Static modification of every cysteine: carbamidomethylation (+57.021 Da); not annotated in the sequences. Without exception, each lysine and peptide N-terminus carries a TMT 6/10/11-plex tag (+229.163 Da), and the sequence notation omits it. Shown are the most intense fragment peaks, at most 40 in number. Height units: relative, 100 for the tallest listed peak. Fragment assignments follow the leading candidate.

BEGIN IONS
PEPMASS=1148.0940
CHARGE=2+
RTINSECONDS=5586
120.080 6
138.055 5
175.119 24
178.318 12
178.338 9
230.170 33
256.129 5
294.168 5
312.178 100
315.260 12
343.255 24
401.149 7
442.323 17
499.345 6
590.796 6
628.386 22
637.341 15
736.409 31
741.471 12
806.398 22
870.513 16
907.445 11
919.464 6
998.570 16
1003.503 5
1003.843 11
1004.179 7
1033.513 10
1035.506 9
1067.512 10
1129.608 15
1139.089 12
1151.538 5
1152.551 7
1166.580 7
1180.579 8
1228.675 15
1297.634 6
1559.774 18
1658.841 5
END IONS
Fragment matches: 175.119: y1 | 312.178: y2 | 637.341: y5 | 736.409: y6 | 1067.512: y9 | 1166.580: y10 | 343.255: b1 | 442.323: b2 | 499.345: b3 | 628.386: b4 | 741.471: b5 | 870.513: b6 | 998.570: b7 | 1129.608: b8 | 1228.675: b9 | 1559.774: b12 | 1658.841: b13 | 294.168: y2-H2O | 315.260: a1 | 1139.089: parent-H2O^2 | 230.170: whole tag
Best hit: IVGELEQMVSEDVPLDHR
Chance of being right: 0.99
Mods: only the fixed ones
Elemental formula: C96[13C]4H164N25[15N]O33S
Cleavages seen: 13 of 17
Protein: Vigilin (HDLBP, Q00341)
Position in protein: 1120-1137
Residues the ladder does not order: S10-D12, P14-D16
Apparently also in the isolation window: VASSSSGNNFLSGSPASPMGDILQTPQFQMR (3+, m/z 1147.56): 806.398: y6 | 907.445: y7 | 919.464: b8 | 1033.513: b9 | 1035.506: y8 | 1180.579: b10

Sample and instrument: Sample organism: Homo sapiens. Proteins were subjected to digestion with trypsin. The spectra come from Orbitrap Fusion Lumos, and fragmentation was by HCD.